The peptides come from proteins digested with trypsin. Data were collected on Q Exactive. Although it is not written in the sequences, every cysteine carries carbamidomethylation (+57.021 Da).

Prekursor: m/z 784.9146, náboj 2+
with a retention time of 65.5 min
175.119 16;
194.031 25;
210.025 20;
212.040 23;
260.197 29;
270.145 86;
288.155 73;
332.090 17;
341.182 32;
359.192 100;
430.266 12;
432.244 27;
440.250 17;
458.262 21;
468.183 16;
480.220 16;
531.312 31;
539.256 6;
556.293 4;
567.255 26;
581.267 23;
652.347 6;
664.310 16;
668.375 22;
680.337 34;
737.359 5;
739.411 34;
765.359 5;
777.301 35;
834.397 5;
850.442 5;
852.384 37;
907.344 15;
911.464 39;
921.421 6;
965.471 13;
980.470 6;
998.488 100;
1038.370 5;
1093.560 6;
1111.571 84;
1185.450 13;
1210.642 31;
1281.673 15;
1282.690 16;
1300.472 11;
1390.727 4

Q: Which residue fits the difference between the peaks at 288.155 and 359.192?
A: It works out to 71.037, which fits alanine (A) (residue mass 71.037).

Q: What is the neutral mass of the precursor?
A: 1567.815 Da, obtained as 2 × (m/z − 1.00728).

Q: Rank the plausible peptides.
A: SSIAVLSGDAHVGDLK
Certainty: confident
Other possibilities: none

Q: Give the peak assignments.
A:
260.197: y2
432.244: y4
531.312: y5
668.375: y6
739.411: y7
911.464: y9
998.488: y10
1111.571: y11
556.293: y11(2+)
1210.642: y12
1281.673: y13
288.155: b3
359.192: b4
458.262: b5
980.470: y10-H2O
1093.560: y11-H2O
270.145: b3-H2O
341.182: b4-H2O
440.250: b5-H2O
430.266: a5

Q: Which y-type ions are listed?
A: y2, y4, y5, y6, y7, y9, y10, y11, y12 and y13.

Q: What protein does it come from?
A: Apolipoprotein B-100 (apoba, A0A1S3SQ44), residues 2931 to 2946.